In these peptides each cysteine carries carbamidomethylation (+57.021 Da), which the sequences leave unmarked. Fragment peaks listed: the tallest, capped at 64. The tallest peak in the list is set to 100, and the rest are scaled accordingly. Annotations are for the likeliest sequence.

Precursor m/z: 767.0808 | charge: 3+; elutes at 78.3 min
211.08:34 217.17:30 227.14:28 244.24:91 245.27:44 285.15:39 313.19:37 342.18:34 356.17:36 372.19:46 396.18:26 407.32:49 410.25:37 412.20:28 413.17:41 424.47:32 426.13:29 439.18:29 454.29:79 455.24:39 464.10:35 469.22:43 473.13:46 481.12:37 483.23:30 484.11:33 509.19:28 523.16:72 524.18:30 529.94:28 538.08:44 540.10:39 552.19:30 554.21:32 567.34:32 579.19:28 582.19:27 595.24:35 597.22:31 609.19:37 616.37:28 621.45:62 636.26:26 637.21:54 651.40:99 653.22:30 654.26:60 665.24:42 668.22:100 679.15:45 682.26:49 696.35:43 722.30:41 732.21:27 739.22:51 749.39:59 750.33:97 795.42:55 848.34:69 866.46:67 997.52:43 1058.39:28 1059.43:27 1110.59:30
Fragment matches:
| m/z | ion |
|---|---|
| 244.24 | y2 |
| 454.29 | y4 |
| 567.34 | y5 |
| 682.26 | y6 |
| 795.42 | y7 |
| 866.46 | y8 |
| 997.52 | y9 |
| 1110.59 | y10 |
| 621.45 | y11²⁺ |
| 285.15 | b2 |
| 848.34 | b6 |
| 473.13 | b7²⁺ |
| 1058.39 | b8 |
| 529.94 | b8²⁺ |
| 595.24 | b9²⁺ |
| 227.14 | y2-NH3 |
Candidates, best first:
* FHTIYWPIMLMALDLPLPK (prob. 0.90)
Modified residues: none; Calculated mass: 2298.2309 Da; Mass error: -4.5 ppm; Cleavages seen: 12 of 18; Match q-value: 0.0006; Neutral mass: 2298.221 Da; Residues the ladder does not order: F1-H2, T3-W6, P16-L17, P18-K19

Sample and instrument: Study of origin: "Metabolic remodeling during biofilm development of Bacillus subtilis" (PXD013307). Derived from Bacillus subtilis subsp. subtilis NCIB 3610 = ATCC 6051 = DSM 10. Recorded for this sample: strain: NCIB 3610; material: pellicle biofilm cells; time: 28 h. Protease for the digest: trypsin. Tandem mass spectra were obtained by HCD. Low-resolution MS/MS; allow 0.5 m/z on fragment masses.